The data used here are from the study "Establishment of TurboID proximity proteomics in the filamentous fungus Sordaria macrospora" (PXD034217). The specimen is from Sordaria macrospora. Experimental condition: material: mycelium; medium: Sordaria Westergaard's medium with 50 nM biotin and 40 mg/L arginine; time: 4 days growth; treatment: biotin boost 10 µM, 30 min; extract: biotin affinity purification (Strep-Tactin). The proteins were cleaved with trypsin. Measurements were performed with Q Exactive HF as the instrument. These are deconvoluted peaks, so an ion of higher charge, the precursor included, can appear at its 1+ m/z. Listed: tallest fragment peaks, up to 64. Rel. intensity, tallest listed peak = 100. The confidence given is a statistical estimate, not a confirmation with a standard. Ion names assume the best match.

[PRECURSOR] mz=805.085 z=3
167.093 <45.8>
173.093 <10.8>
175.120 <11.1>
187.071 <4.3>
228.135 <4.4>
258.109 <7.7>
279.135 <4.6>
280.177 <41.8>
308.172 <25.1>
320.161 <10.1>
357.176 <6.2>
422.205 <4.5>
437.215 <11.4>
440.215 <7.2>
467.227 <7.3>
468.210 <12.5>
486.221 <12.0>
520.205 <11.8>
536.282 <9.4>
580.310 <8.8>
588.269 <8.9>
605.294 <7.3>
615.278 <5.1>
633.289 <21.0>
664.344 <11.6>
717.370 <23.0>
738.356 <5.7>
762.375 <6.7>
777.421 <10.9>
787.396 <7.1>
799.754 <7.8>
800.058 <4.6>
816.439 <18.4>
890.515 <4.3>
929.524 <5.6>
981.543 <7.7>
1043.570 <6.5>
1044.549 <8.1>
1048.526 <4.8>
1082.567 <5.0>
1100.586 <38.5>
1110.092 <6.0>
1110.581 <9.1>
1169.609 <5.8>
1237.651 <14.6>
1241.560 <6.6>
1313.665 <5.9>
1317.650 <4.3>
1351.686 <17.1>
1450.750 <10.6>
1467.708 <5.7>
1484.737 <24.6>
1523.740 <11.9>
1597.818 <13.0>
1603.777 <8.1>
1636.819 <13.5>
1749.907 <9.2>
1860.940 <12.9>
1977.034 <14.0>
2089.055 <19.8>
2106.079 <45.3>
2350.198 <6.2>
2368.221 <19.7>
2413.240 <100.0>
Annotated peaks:
mz,ion
167.093,a(1)
175.120,y(1)
228.135,int. VQ
280.177,a(2)
308.172,b(2)
357.176,int. EVQ
437.215,b(3)
467.227,y(3)
536.282,b(4)
580.310,y(4)
664.344,b(5)
717.370,y(5)
762.375,y(13)^2+
777.421,b(6)
816.439,y(6)
890.515,b(7)
929.524,y(7)
1043.570,y(8)
1044.549,b(9)-18
1082.567,y(9)-18
1100.586,y(9)
1110.092,y(19)^2+
1237.651,y(10)
1313.665,b(11)
1351.686,y(11)
1467.708,b(13)-17
1484.737,b(13)
1523.740,y(13)
1597.818,b(14)
1636.819,y(14)
1749.907,y(15)
1860.940,y(16)-17
1977.034,y(17)
2089.055,y(18)-17
2106.079,y(18)
2413.240,precursor
Putative peptide: (cam)-HIEVQLLGDNHGNIVHLYER
Match probability: 50%
Alternatives: H(cam)IEVQLLGDNHGNIVHLYER 40%
Too few site-determining ions to place the modification firmly.
Species: Sordaria macrospora